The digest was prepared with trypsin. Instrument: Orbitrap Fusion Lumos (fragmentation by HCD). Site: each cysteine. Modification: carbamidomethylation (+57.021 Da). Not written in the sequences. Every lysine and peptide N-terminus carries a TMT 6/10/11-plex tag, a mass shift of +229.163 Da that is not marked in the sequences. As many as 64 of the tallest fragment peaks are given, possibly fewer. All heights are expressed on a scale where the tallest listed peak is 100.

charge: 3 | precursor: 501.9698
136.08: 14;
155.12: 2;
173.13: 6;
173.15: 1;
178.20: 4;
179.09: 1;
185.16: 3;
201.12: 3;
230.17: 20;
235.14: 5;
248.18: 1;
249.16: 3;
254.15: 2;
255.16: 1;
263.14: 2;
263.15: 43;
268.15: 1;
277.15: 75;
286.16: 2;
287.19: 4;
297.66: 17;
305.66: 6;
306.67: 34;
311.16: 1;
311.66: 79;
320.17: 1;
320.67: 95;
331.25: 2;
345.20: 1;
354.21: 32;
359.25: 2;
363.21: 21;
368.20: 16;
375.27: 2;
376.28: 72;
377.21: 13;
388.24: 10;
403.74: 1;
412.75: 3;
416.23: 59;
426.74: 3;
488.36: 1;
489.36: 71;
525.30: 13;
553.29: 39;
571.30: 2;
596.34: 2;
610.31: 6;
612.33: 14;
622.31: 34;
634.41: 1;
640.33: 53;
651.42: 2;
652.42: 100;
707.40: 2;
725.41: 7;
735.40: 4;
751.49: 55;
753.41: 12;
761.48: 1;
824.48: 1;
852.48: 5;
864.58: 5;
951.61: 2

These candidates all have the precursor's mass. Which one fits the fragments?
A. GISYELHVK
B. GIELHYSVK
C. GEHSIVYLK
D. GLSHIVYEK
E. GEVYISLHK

(C)
b and y ions matched: 2 for A, 2 for B, 16 for C, 2 for D and 3 for E.

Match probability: 99%
Peak assignments: 652.42 = y3 | 320.67 = b4²⁺ | 311.66 = b4-H2O²⁺ | 277.15 = b3²⁺ | 376.28 = y1 | 489.36 = y2 | 416.23 = b2 | 751.49 = y4 | 640.33 = b4 | 553.29 = b3 | 622.31 = b4-H2O | 230.17 = tag ion | 368.20 = b5-H2O²⁺ | 136.08 = immonium Y | 612.33 = a4 | 377.21 = b5²⁺ | 525.30 = a3 | 753.41 = b5 | 388.24 = a2 | 725.41 = a5 | 173.13 = int SI-CO | 235.14 = int VY-CO | 864.58 = y5 | 852.48 = b6 | 735.40 = b5-H2O | 287.19 = b1 | 426.74 = b6²⁺ | 201.12 = int SI | 359.25 = y1-NH3 | 951.61 = y6 | 263.14 = int VY | 268.15 = b3-H2O²⁺ | 634.41 = y3-H2O | 824.48 = a6